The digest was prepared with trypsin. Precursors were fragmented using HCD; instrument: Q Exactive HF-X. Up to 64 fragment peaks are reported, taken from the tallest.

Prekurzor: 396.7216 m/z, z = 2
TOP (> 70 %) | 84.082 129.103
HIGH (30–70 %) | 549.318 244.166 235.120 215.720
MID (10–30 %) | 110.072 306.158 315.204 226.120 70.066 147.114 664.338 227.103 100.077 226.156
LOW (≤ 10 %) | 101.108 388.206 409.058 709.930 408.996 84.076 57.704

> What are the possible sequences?
KDPHAPK [firm]

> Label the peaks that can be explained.
mz,ion
84.082,Imm-K-NH3
129.103,y1-H2O
549.318,y5
244.166,y2
235.120,int(PH)
110.072,Imm-H
306.158,int(PHA)
315.204,y3
226.120,b2-H2O
70.066,Imm-P
147.114,y1
664.338,y6
227.103,b2-NH3
226.156,y2-H2O
101.108,a1
388.206,precursor-NH3++

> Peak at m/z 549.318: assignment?
m/z 549.318 is identified as y5, representing the last 5 residues (PHAPK), charge 1+.

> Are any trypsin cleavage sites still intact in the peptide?
Missed cleavage count: 1; located after K1.

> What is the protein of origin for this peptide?
High mobility group protein B1 (PF3D7_1202900, Q8I616), residues 16 to 22.